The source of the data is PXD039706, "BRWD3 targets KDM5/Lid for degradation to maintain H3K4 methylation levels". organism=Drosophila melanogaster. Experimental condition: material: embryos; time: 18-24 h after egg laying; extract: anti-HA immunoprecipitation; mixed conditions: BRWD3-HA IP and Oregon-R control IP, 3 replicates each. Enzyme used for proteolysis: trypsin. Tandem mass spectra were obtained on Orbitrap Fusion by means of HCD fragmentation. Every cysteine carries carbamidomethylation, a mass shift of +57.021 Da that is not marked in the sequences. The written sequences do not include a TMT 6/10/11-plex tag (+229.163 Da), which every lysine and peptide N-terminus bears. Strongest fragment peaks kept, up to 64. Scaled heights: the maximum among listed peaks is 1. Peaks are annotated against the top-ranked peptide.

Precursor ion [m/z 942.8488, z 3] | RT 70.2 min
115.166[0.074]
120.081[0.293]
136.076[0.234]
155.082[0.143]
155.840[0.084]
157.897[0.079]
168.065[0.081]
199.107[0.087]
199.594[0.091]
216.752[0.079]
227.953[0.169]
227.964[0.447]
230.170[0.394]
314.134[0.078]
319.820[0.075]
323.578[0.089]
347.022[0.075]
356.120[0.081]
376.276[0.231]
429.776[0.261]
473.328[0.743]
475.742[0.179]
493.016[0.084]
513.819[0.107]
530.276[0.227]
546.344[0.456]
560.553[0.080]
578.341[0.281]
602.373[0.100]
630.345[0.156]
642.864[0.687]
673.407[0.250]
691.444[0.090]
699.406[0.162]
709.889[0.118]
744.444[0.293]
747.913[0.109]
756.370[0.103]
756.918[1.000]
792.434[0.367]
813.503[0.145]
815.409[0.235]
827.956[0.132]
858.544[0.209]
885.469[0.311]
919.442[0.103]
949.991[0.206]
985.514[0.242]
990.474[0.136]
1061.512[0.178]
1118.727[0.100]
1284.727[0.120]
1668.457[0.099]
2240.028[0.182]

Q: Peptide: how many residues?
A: The peptide is 21 residues long.

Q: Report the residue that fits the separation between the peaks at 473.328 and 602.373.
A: The residue matching the gap of 129.045 is glutamate (E), residue mass 129.043.

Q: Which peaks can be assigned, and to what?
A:
mz,ion
376.276,y1
473.328,y2
602.373,y3
673.407,y4
744.444,y5
858.544,b4
429.776,b4(2+)
513.819,b6(2+)
578.341,b7(2+)
1284.727,b8
642.864,b8(2+)
699.406,b9(2+)
756.918,b10(2+)
792.434,b11(2+)
827.956,b12(2+)
885.469,b13(2+)
949.991,b14(2+)
985.514,b15(2+)
747.913,b10-H2O(2+)
230.170,intact tag

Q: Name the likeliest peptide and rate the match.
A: KAAEPAEELDAADEALAAEPK
Estimated probability: 0.99

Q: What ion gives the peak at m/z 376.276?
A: For m/z 376.276, the assignment is y1: the last residue (K), charge 1+.

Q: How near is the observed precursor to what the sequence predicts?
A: The deviation from the calculated m/z of 942.8495 is -0.8 ppm.

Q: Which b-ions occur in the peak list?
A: b4, b6, b7, b8, b9, b10, b11, b12, b13, b14 and b15.

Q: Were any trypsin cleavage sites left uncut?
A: 1 found, after K1.